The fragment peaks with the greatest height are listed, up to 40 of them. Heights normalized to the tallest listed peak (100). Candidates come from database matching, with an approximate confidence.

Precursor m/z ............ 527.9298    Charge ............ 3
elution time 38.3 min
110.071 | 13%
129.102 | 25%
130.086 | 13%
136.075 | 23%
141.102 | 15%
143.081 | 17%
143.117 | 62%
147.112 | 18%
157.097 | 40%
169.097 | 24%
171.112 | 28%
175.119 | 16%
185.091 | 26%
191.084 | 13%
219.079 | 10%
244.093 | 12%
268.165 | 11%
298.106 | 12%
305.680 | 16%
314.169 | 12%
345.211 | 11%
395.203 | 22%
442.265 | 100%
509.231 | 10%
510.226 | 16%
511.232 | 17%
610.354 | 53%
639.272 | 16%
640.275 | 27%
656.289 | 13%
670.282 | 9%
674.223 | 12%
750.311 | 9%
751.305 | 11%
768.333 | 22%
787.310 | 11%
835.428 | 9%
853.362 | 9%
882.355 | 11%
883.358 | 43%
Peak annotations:
- 129.102: y1-H2O
- 130.086: y1-NH3
- 147.112: y1
- 157.097: a2
- 185.091: b2
- 305.680: y6²⁺
- 345.211: y3
- 442.265: y4
- 509.231: b6-H2O
- 610.354: y6
- 656.289: b7
- 853.362: b9-H2O
First choice: SPPSSAEQSTPAPPTK - highly likely
Modifications: none; Monoisotopic mass: 1580.7682 Da; Mass error: -0.4 ppm; Share of listed intensity explained: 40%; Bond coverage: 6 of 15; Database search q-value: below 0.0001; Source protein: Ladinin-1 (Lad1, P57016); Organism: Mus musculus; Measured neutral mass: 1580.768 Da
Looks chimeric with: GLDQEDYGR [z=2] - b2 171.112, y1 175.119, y3 395.203, y4 510.226, y5 639.272, y7 882.355

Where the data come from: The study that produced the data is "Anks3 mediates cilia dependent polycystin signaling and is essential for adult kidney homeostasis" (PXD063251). The analysed material came from Mus musculus. The study asks how Anks3 mediates cilia-dependent polycystin signaling in the kidney. Anks3 was immunoprecipitated from primary kidney cell cultures of an inducible Pkd1 conditional mouse line, with (Pkd1 knockout) or without (wild type) in vitro doxycycline induction, three mice each. The Anks3 interactors and phosphorylation changes were compared by label-free proteomics. Recorded for this sample: strain: Pkd1 flox/flox; Pax8rtTA; TetOCre; material: primary kidney cell culture; extract: anti-Anks3 immunoprecipitate, 75 kDa gel band. The sample was digested using trypsin. Source instrument: Q Exactive Plus.